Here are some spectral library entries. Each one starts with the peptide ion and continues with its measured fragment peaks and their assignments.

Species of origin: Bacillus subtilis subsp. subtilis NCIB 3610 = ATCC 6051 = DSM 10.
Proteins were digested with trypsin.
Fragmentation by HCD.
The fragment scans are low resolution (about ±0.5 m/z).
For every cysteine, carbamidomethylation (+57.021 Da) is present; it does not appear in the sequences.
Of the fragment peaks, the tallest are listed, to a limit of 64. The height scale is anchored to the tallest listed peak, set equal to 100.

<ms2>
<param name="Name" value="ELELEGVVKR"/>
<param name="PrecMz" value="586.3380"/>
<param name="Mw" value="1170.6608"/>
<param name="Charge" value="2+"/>
<mass>203.1 215.2 225.2 242.1 243.0 255.1 270.2 274.2 276.2 288.4 294.2 295.2 299.2 317.1 326.2 327.1 333.0 343.2 354.1 372.2 388.1 402.1 404.2 405.2 422.2 423.3 440.5 445.1 456.1 465.5 467.7 477.0 479.2 480.2 501.4 521.9 541.9 558.3 559.3 569.0 577.4 626.2 627.2 687.3 727.3 728.3 766.3 767.2 784.2 785.3 800.4 828.7 863.3 881.3 898.4 899.5 929.4 930.3 934.3 951.3 952.3 953.5 969.4 970.4</mass>
<abundance>74.7 30.5 15.4 6.6 25.7 6.6 5.6 21.6 5.9 5.3 28.8 5.3 8.3 7.5 7.3 7.8 10.5 6.4 8.9 9.1 5.5 9.3 6.7 11.3 9.7 7.9 7.7 5.7 8.9 6.8 22.1 5.5 50.7 11.9 5.9 5.3 8.1 29.1 8.9 7.4 27.1 49.4 11.2 23.8 23.6 5.6 8.5 7.2 57.3 22.8 18.1 5.7 7.6 18.8 65.0 21.2 20.9 12.2 6.9 10.4 35.8 11.5 100.0 39.3</abundance>
<ann>"" "a2" "" "" "b2" "" "" "" "" "" "" "" "" "" "" "" "" "" "b3-H2O" "b3" "" "y3" "" "" "" "" "" "" "" "" "" "" "" "" "" "y9 2+" "" "y5" "y5 iso1" "" "parent-H2O 2+" "" "" "y6" "" "" "" "" "" "" "y7" "" "" "" "" "" "y8" "y8 iso1" "" "" "" "" "" ""</ann>
</ms2>
How sure: near certain, 98%

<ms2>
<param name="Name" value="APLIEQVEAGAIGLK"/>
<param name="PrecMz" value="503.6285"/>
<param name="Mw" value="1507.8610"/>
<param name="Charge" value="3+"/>
<mass>211.1 215.4 228.2 229.1 240.0 242.2 243.2 258.1 260.2 282.3 283.3 285.1 299.1 311.1 312.3 315.4 317.2 318.2 324.1 326.9 329.2 342.2 344.9 354.0 357.1 367.3 370.1 371.1 395.2 396.3 412.1 428.1 430.3 431.2 440.9 453.2 455.1 476.2 481.1 486.0 501.3 524.2 525.3 541.3 558.3 559.2 581.2 624.4 629.3 630.4 635.2 652.3 653.3 723.4 734.3 740.3 741.3 751.4 752.4 758.3 759.3 857.4 880.4 881.4</mass>
<abundance>9.5 5.0 5.8 8.4 6.1 6.5 6.5 8.8 10.4 18.6 5.6 5.7 9.1 9.9 6.2 8.6 46.5 10.6 12.0 17.4 7.5 5.1 7.5 6.4 7.9 14.0 8.0 7.2 20.0 7.5 5.5 5.0 29.3 6.3 7.4 14.1 5.2 5.3 9.2 10.9 13.2 29.9 6.6 20.1 72.0 18.3 10.4 6.3 100.0 23.2 7.3 76.6 21.7 5.5 7.8 21.9 7.6 32.6 10.4 54.4 16.9 7.4 12.5 5.1</abundance>
<ann>"" "" "" "" "" "y2-H2O" "" "" "y2" "b3" "" "" "" "" "" "y7 2+" "y3" "" "" "" "" "" "" "" "" "a4 or b7-H2O 2+" "" "" "b4" "b4 iso1" "" "" "y4" "y4 iso1" "" "" "" "b9 2+" "" "" "y5" "b5" "b5 iso1" "y6-NH3" "y6" "y6 iso1" "" "" "y7" "y7 iso1" "" "b6" "b6 iso1" "" "" "" "" "b7" "b7 iso1" "y8" "y8 iso1" "y9" "b8" "b8 iso1"</ann>
</ms2>
How sure: near certain, 99%

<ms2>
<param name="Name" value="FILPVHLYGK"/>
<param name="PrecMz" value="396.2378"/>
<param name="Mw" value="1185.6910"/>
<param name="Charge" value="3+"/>
<mass>204.5 211.6 223.6 227.6 232.6 233.5 237.3 249.4 251.5 261.5 265.3 292.2 309.5 334.4 350.5 359.0 364.0 367.4 374.4 378.4 398.5 407.5 414.2 419.5 447.3 448.4 455.1 464.0 471.2 480.3 481.3 489.2 513.3 532.3 541.2 560.3 570.3 582.3 599.3 600.4 610.3 611.3 617.3 618.4 639.2 667.3 668.3 685.3 698.4 716.3 717.3 723.3 726.3 780.3 795.4 796.5 798.3 812.8 813.4 814.5</mass>
<abundance>10.6 4.6 4.0 4.1 1.1 74.9 3.7 1.2 9.2 13.7 2.9 1.5 20.9 14.1 6.7 8.0 5.1 20.0 1.1 9.6 8.5 100.0 3.6 4.9 14.5 2.4 2.6 32.8 2.1 17.8 3.4 2.1 1.8 1.6 1.9 2.8 1.3 3.0 3.8 1.2 8.2 2.5 41.2 8.6 1.1 4.7 1.5 2.6 1.1 20.7 6.9 1.5 3.1 1.5 2.3 1.0 1.6 2.0 38.1 15.3</abundance>
<ann>"" "" "" "" "" "" "" "" "" "" "" "" "y5 2+" "" "" "y6 2+" "" "y3" "" "" "" "y7 2+" "" "" "" "" "" "y8 2+" "b4" "y4" "y4 iso1" "" "" "" "" "" "" "" "" "" "" "" "y5" "y5 iso1" "" "" "" "" "" "y6" "y6 iso1" "" "" "" "" "" "" "" "y7" "y7 iso1"</ann>
</ms2>
How sure: near certain, 99%